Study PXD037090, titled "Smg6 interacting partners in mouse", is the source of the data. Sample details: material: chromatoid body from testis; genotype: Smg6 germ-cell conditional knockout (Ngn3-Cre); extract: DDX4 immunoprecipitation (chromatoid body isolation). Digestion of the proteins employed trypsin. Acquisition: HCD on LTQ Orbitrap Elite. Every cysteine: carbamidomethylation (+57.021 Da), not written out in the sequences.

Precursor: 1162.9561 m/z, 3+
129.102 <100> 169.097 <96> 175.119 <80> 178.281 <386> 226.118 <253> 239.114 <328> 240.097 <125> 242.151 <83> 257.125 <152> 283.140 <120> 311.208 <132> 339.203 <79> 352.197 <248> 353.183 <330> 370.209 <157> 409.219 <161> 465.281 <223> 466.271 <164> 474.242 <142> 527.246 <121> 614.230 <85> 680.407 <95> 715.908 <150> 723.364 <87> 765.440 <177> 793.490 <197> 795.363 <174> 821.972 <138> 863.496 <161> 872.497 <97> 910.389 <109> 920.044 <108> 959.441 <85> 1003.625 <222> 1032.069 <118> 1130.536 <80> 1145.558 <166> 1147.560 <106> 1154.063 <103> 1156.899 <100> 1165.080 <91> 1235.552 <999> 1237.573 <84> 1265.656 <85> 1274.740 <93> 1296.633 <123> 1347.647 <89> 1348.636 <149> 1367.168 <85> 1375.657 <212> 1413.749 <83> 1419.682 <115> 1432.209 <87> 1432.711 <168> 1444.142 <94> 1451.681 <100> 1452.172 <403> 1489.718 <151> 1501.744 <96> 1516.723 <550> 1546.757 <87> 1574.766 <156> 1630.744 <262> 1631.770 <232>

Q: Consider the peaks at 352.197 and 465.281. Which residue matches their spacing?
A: The residue matching the gap of 113.084 is leucine or isoleucine (L/I), residue mass 113.084.

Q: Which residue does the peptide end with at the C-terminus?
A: Arginine, written R.

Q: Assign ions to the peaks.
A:
175.12	y(1)
409.22	y(3)
795.36	y(7)
910.39	y(8)
1235.55	y(11)
1348.64	y(12)
1419.68	y(13)
1516.72	y(14)
239.11	b(2)
352.20	b(3)
465.28	b(4)
680.41	b(6)
793.49	b(7)
1003.63	b(9)
715.91	b(13)++
765.44	b(14)++
821.97	b(15)++
872.50	b(16)++
863.50	b(16)-H2O++
920.04	b(17)-H2O++
169.10	internal PA
283.14	internal NPA
527.25	internal PDSQV

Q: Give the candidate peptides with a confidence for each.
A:
* THLLSKLPIPDSQVLTINPALPVEDAAEDYAR, probability 99%

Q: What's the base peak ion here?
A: m/z 1235.552, ion y(11), the last 11 residues (PVEDAAEDYAR), charge 1+.

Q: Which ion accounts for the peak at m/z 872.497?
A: The peak at m/z 872.497 is assigned to b(16)++, which represents the first 16 residues (THLLSKLPIPDSQVLT), charge 2+.